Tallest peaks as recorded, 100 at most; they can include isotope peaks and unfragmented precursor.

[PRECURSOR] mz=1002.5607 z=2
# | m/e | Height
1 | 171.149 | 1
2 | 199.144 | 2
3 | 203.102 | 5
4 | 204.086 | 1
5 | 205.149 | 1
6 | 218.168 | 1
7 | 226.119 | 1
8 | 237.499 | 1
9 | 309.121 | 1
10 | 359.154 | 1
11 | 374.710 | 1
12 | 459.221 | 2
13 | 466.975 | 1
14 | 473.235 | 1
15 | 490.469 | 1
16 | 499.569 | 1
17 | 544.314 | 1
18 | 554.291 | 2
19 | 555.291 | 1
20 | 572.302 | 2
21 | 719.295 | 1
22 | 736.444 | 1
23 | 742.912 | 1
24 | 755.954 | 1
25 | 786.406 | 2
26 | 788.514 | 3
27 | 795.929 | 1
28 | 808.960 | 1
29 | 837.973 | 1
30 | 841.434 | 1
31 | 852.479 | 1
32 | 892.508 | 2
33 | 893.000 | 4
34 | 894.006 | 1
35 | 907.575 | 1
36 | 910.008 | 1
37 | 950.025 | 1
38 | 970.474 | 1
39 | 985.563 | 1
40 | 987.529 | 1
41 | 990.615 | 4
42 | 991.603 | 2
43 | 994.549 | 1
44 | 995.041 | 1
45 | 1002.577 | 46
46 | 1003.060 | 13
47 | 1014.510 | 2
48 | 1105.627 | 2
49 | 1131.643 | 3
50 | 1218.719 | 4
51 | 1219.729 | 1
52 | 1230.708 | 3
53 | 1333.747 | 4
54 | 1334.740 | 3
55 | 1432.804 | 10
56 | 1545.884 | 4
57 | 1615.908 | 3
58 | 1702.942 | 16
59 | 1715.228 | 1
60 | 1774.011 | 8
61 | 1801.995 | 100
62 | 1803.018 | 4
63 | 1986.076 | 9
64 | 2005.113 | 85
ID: VSGSQIVDIDKRKYLVPS
Certainty: 99%
Mods: none | Elemental formula: C89H150N24O28 | Error: +0.9 ppm | Bond coverage: 9 of 17 | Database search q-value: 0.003 | Source protein: Gamma-aminobutyric acid receptor-associated protein-like 2 (GABARAPL2, P60520) | Protein positions: 36-53 | Precursor neutral mass: 2003.107 Da
Labelled peaks: 203.102 is y2, 226.119 is b3-H2O, 459.221 is b5, 544.314 is y9-H2O^2+, 554.291 is b6-H2O, 555.291 is b6-H2O isotope, 572.302 is b6, 786.406 is b8, 892.508 is b16-H2O^2+, 893.000 is b16-NH3^2+, 950.025 is b17^2+, 990.615 is y8, 1014.510 is b10, 1105.627 is y9, 1218.719 is y10, 1219.729 is y10 isotope, 1333.747 is y11, 1334.740 is y11 isotope, 1432.804 is y12, 1545.884 is y13, 1702.942 is b15, 1774.011 is a16, 1801.995 is b16

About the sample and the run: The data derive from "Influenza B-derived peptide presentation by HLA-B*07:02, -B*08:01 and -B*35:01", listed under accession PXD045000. The sample was sourced from Homo sapiens. Experimental condition: strain: C1R.B*07:02; material: B-lymphoblastoid cells; genotype: transfected with HLA-B*07:02; treatment: uninfected; extract: HLA class I peptides immunopurified with W6/32 antibody; fraction: pool 8. Protease treatment was omitted before the peptides were measured. The experiment used Q Exactive as its mass spectrometer.